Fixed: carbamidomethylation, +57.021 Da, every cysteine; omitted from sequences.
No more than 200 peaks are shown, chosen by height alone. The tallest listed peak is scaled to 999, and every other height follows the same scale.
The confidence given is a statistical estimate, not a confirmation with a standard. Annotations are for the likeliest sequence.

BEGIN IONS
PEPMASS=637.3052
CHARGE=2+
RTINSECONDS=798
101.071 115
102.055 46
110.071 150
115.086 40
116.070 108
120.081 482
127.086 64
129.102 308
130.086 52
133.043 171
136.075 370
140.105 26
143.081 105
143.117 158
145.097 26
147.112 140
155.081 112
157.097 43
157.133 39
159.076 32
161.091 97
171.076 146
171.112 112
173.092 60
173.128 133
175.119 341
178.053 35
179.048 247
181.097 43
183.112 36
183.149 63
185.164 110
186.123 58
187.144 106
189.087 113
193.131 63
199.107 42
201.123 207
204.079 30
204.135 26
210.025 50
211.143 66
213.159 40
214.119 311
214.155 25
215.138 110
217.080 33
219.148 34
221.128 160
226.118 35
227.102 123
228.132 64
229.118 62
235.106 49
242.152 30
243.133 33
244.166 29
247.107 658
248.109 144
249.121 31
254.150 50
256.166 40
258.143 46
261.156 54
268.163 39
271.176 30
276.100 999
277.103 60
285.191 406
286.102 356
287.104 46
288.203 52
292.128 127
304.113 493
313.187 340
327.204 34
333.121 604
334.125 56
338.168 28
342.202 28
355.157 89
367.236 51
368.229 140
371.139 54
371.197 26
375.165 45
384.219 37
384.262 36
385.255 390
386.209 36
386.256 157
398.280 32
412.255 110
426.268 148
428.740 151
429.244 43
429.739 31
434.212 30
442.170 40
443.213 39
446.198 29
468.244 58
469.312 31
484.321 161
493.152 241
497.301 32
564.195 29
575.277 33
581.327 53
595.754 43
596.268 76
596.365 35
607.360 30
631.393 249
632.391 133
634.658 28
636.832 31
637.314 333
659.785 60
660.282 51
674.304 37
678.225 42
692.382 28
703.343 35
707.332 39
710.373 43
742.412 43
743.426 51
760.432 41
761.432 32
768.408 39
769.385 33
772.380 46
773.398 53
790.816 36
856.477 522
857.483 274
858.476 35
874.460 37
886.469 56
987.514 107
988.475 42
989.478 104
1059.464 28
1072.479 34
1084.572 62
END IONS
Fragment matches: 179.048 is y1 | 276.100 is y2 | 333.121 is y3 | 493.152 is y4 | 564.195 is y5 | 678.225 is y6 | 157.097 is b2 | 214.119 is b3 | 313.187 is b4 | 412.255 is b5 | 129.102 is a2 | 186.123 is a3 | 285.191 is a4 | 384.262 is a5 | 256.166 is int GVV | 133.043 is immonium C(cam) | 277.103 is y2 iso1 | 334.125 is y3 iso1
Matches:
* VGGVVLANACGPC: 0.99
Mods: only the fixed ones
Elemental formula: C52H88N16O17S2
Monoisotopic mass: 1272.5955 Da
Mass error: +0.3 ppm
Matched intensity: 26%
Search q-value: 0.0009
Protein: Probable aconitate hydratase, mitochondrial (aco2, Q54XS2)
Protein's organism: Dictyostelium discoideum
Cleavage: one end was not made by the enzyme
Residues the ladder does not order: V1-G2, L6-A7

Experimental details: Species listed for the study: Dictyostelium discoideum and Salmonella enterica subsp. enterica serovar Typhimurium str. 14028S. Conditions of this sample: fraction: gel slice 4. Digestion: trypsin. Setup: Q Exactive, HCD.